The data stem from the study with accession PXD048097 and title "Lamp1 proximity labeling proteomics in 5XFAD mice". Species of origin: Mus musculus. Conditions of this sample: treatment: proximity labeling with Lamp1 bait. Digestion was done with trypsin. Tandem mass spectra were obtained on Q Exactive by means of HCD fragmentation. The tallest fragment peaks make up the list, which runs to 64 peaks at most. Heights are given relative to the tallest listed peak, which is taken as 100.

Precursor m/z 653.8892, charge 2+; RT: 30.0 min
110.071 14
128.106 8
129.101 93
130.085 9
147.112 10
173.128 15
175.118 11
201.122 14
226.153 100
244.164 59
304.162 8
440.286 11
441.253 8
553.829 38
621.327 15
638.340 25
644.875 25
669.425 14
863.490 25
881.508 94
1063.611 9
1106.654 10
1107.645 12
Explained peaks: 147.112 y1, 244.164 y2, 440.286 y4, 669.425 y6, 881.508 y8, 441.253 y8^2+, 1106.654 y10, 553.829 y10^2+, 201.122 b2, 638.340 b6, 1063.611 b10, 129.101 y1-18, 130.085 y1-17, 226.153 y2-18, 863.490 y8-18, 621.327 b6-17, 173.128 a2, 644.875 prec-18^2+
Rank 1: VTPKPDTKPVPK (very strong)
PTMs: none
Chemical formula: C60H103N15O17
Monoisotopic mass: 1305.7656 Da
Error: -1.4 ppm
Bonds covered: 6 of 11
Source protein: Protein piccolo (Pclo, Q9QYX7)
Measured neutral mass: 1305.764 Da
Order not fixed by the main ion series: V1-T2, P3-K4, P5-D6, T7-K8, P9-V10